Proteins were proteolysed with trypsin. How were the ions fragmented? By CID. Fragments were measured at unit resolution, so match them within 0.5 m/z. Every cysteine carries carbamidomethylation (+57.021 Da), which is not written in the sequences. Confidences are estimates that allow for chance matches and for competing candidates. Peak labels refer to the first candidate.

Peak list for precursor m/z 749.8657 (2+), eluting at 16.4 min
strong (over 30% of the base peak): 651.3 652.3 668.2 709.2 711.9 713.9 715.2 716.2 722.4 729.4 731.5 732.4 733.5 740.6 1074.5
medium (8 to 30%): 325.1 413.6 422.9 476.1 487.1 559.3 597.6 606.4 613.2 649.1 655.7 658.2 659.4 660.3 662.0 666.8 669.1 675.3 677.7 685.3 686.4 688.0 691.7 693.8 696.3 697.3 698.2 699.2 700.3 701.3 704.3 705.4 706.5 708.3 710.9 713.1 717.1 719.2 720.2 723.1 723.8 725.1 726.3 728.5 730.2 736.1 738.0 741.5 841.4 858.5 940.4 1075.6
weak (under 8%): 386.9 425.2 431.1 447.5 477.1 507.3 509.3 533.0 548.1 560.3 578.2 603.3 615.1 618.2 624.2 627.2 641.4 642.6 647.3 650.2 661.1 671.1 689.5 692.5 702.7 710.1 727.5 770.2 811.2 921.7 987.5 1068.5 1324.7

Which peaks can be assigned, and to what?
ion	m/z
y4	431.1
y5 +Q	559.3
y6 +V	658.2
y7 +A	729.4
y8 +E	858.5
y9 +E	987.5
y10 +S	1074.5
y11++ +H	606.4
y12++ +V	655.7
y13++ +T	706.5
b4	425.2
b7 +SEE	770.2
b8 +A	841.4
b9 +V	940.4
b10 +Q	1068.5
b13 +GQA	1324.7
a6	613.2
p-H2O++	740.6
y5 isotope	560.3
y7 isotope	730.2
y10 isotope	1075.6

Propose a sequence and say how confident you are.
STVHSEEAVQGQAR 0.99

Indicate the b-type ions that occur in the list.
b4, b7, b8, b9, b10 and b13.

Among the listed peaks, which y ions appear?
y4, y5, y6, y7, y8, y9, y10, y11, y12 and y13.